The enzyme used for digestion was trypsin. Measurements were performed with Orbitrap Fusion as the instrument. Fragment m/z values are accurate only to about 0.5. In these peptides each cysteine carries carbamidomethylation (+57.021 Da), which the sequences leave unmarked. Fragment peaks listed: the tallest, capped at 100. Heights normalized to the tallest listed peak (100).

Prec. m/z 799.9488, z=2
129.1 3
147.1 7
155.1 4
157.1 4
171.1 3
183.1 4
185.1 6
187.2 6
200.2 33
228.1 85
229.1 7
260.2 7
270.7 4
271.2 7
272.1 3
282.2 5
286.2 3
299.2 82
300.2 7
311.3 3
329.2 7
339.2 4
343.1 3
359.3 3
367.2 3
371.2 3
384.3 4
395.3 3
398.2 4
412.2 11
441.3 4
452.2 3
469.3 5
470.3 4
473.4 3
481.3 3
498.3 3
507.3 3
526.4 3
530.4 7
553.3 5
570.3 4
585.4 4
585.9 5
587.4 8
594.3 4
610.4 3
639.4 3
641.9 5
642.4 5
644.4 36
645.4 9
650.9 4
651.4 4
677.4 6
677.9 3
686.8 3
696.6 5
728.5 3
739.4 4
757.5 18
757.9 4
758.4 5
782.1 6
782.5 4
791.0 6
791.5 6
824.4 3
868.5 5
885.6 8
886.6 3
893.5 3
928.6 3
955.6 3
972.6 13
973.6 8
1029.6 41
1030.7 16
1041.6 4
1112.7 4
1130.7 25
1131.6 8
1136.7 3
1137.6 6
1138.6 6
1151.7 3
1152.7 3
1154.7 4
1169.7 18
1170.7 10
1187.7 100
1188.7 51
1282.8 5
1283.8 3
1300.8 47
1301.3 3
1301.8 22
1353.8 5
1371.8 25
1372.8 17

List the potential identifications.
- NLALGTGSQLGGGNVLK [0.99]

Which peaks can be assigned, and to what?
y1 at 147.1, y2 at 260.2, y3 at 359.3, y4 at 473.4, y5 at 530.4, y6 at 587.4, y7 at 644.4, y8 at 757.5, y9 at 885.6, y10 at 972.6, y11 at 1029.6, y12 at 1130.7, y13 at 1187.7, y14 at 1300.8, y15 at 1371.8, b2 at 228.1, b3 at 299.2, b4 at 412.2, b5 at 469.3, y1-H2O at 129.1, y9-NH3 at 868.5, y12-H2O at 1112.7, y13-H2O at 1169.7, y14-H2O at 1282.8, y15-H2O at 1353.8, b3-NH3 at 282.2, b4-NH3 at 395.3, b5-NH3 at 452.2, b6-NH3 at 553.3, b7-NH3 at 610.4, b9-H2O at 824.4, a2 at 200.2, a3 at 271.2, a4 at 384.3, a5 at 441.3, a12 at 1041.6, y7 isotope at 645.4, y9 isotope at 886.6, y10 isotope at 973.6, y11 isotope at 1030.7, y12 isotope at 1131.6, y13 isotope at 1188.7, y15 isotope at 1372.8

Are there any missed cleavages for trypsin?
No missed cleavages.

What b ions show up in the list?
b2, b3, b4 and b5.

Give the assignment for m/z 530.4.
m/z 530.4 = y5; the last 5 residues (GNVLK), charge 1+.

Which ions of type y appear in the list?
y1, y2, y3, y4, y5, y6, y7, y8, y9, y10, y11, y12, y13, y14 and y15.